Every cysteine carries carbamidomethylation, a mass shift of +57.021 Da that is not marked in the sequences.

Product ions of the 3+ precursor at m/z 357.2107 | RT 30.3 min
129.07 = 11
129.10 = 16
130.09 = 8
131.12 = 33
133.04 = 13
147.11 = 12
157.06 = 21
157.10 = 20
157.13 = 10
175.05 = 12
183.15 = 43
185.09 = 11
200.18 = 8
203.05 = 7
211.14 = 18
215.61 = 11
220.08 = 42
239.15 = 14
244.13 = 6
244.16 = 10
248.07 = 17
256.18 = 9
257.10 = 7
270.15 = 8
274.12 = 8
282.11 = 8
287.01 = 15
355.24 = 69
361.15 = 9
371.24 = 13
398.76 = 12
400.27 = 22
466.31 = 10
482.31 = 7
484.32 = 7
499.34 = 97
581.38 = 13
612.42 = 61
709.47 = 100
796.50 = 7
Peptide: LCSPIVRPK, probability 0.99
Modifications: only the fixed ones
Matched intensity: 75%
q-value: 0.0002
Protein's organism: Clostridioides difficile
Residues whose order the peaks leave open: L1-C2
Peak labels:
129.07 = 11 [none]
129.10 = 16 [y1-H2O]
130.09 = 8 [y1-NH3]
131.12 = 33 [none]
133.04 = 13 [imm(C(cam))]
147.11 = 12 [y1]
157.06 = 21 [none]
157.10 = 20 [int. SP-CO]
157.13 = 10 [none]
175.05 = 12 [none]
183.15 = 43 [int. PI-CO]
185.09 = 11 [int. SP]
200.18 = 8 [none]
203.05 = 7 [none]
211.14 = 18 [int. PI]
215.61 = 11 [none]
220.08 = 42 [int. CS-CO]
239.15 = 14 [none]
244.13 = 6 [none]
244.16 = 10 [y2]
248.07 = 17 [int. CS]
256.18 = 9 [int. VR]
257.10 = 7 [none]
270.15 = 8 [none]
274.12 = 8 [b2]
282.11 = 8 [none]
287.01 = 15 [none]
355.24 = 69 [y6 2+]
361.15 = 9 [b3]
371.24 = 13 [none]
398.76 = 12 [y7 2+]
400.27 = 22 [y3]
466.31 = 10 [int. PIVR]
482.31 = 7 [y4-NH3]
484.32 = 7 [none]
499.34 = 97 [y4]
581.38 = 13 [none]
612.42 = 61 [y5]
709.47 = 100 [y6]
796.50 = 7 [y7]

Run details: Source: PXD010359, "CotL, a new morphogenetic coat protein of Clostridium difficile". The sample comes from Clostridioides difficile 630. Digest: trypsin. The instrument in this experiment was Q Exactive HF; ions were fragmented by HCD.